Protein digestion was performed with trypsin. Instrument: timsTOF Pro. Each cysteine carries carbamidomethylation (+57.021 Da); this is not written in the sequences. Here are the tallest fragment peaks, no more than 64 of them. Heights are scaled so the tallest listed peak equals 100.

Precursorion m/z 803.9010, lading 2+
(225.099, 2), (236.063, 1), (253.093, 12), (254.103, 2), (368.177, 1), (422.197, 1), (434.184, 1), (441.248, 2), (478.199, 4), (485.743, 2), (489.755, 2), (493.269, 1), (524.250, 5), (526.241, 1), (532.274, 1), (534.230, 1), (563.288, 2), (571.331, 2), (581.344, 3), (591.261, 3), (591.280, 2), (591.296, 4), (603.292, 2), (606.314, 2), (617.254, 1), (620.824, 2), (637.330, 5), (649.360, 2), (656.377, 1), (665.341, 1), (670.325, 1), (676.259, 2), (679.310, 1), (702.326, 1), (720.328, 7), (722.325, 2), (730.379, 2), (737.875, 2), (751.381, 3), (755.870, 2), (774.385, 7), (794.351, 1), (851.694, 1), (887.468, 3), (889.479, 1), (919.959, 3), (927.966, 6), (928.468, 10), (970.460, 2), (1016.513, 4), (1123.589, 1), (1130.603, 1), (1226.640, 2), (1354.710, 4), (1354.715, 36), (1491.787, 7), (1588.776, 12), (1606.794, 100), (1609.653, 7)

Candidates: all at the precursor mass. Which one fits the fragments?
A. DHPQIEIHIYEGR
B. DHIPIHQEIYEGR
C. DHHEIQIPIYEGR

Best fit: A
The number of matched b and y ions is 13 for A, 7 for B and 7 for C.

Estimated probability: 99%
Fragment ions:
a2: 225.099
b2: 253.093
b4: 478.199
b8(2+): 485.743
y4: 524.250
b5: 591.296
y10-NH3(2+): 620.824
y5: 637.330
b6-H2O: 702.326
b6: 720.328
y12-NH3(2+): 737.875
y6: 774.385
y7: 887.468
b8: 970.460
y8: 1016.513
y11: 1354.710
y12: 1491.787
parent: 1606.794